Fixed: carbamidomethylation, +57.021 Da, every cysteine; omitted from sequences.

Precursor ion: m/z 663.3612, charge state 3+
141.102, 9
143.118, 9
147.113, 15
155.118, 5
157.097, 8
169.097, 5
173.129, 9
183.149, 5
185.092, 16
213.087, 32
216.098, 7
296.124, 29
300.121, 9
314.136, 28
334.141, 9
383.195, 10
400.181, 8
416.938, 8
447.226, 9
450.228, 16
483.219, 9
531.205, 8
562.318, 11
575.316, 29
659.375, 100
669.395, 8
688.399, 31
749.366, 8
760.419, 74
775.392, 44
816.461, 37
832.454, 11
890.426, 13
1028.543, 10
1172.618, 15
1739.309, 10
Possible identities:
1) KIFDAIQPDTVTPSSQIK, probability 90%
Modified residues: none; Molecular formula: C89H146N22O29; Calculated mass: 1987.0626 Da; Intensity explained: 71%; Bond coverage: 8 of 17; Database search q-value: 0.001; Neutral mass: 1987.062 Da
Peak labels: y6 at 659.375; y7 at 760.419; b7 at 816.461; int(PD) at 213.087; b6 at 688.399; b5 at 575.316; int(PDT-18) at 296.124; int(PDT) at 314.136; int(PS) at 185.092; y1 at 147.113; y11 at 1172.618; y5 at 562.318; b9 at 1028.543; int(IFDA) at 447.226; int(FDA) at 334.141; int(PSSQ) at 400.181; int(PS-28) at 157.097; int(SQ) at 216.098

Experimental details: Experimental condition: organism: Helicobacter pylori. Proteolysis: trypsin.